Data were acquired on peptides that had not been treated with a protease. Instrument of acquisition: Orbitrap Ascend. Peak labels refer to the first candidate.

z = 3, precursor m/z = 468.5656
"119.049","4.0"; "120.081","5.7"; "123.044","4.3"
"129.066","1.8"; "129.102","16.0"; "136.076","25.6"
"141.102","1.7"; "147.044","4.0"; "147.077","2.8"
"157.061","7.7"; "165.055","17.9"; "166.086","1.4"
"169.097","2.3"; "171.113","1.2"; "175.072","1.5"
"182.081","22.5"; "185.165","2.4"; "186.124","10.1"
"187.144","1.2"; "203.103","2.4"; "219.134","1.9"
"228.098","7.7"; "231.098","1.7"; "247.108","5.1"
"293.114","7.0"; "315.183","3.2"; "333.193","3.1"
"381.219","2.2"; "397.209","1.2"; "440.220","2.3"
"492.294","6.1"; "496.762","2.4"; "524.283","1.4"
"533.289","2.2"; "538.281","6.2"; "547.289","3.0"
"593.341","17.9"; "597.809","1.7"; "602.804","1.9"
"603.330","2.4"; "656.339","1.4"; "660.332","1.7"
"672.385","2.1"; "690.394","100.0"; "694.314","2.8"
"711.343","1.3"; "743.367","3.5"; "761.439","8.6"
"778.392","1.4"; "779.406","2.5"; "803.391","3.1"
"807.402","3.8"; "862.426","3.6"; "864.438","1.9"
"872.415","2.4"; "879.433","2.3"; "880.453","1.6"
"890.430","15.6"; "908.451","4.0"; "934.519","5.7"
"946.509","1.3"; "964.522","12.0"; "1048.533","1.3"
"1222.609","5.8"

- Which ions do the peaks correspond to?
  182.081 (y1 +Y) | 186.124 (b2 +GK) | 333.193 (b3 +F) | 778.392 (b7) | 879.433 (b8 +T) | 440.220 (b8^2) | 496.762 (b9^2 +I) | 547.289 (b10^2 +T) | 1222.609 (b11 +E) | 293.114 (y2-H2O) | 169.097 (b2-NH3) | 315.183 (b3-H2O) | 538.281 (b10-H2O^2) | 602.804 (b11-H2O^2) | 120.081 (imm(F)) | 136.076 (imm(Y))

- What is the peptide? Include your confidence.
  GKFSSDRTITEY
Confidence: high, 99%
Runners-up: nothing close